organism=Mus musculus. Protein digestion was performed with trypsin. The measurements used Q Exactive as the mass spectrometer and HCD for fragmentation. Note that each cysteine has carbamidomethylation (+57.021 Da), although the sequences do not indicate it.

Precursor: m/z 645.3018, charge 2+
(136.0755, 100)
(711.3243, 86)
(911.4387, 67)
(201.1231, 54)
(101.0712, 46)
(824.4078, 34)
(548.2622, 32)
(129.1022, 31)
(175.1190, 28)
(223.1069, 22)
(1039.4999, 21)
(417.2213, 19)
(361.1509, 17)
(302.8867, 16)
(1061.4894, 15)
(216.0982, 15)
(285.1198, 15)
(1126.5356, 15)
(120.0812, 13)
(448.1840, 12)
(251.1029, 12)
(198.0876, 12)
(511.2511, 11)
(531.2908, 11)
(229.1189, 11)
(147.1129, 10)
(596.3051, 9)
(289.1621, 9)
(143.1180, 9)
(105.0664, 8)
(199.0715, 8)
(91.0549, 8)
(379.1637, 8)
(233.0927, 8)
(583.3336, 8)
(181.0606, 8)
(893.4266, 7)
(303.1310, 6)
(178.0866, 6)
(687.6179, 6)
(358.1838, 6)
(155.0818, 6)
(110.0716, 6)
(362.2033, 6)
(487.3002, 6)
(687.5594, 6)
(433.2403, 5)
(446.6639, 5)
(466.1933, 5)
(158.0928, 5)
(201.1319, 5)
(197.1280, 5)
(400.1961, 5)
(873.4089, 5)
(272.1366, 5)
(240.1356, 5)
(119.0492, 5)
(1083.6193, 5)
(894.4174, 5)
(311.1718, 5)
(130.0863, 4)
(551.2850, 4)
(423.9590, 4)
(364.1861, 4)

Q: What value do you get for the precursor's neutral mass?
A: Computed: 1288.589 Da. Method: (m/z − 1.00728) × 2.

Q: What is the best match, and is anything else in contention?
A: YSQSIYMQNR
Est. probability: 0.99

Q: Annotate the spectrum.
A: imm(Q) 101.0712; imm(Y) 136.0755; y1-NH3 158.0928; y1 175.1190; internal-SQ-H2O 198.0876; internal-SI 201.1231; internal-SQ 216.0982; a2 223.1069; b2-H2O 233.0927; b2 251.1029; y2-NH3 272.1366; internal-SQS-H2O 285.1198; y2 289.1621; internal-SQS 303.1310; b3-H2O 361.1509; internal-SIY 364.1861; b3 379.1637; y3-NH3 400.1961; y3 417.2213; b4-H2O 448.1840; b4 466.1933; y8-H2O 2+ 511.2511; y4 548.2622; y5 711.3243; y6 824.4078; y7-H2O 893.4266; y7-NH3 894.4174; y7 911.4387; y8 1039.4999; y9 1126.5356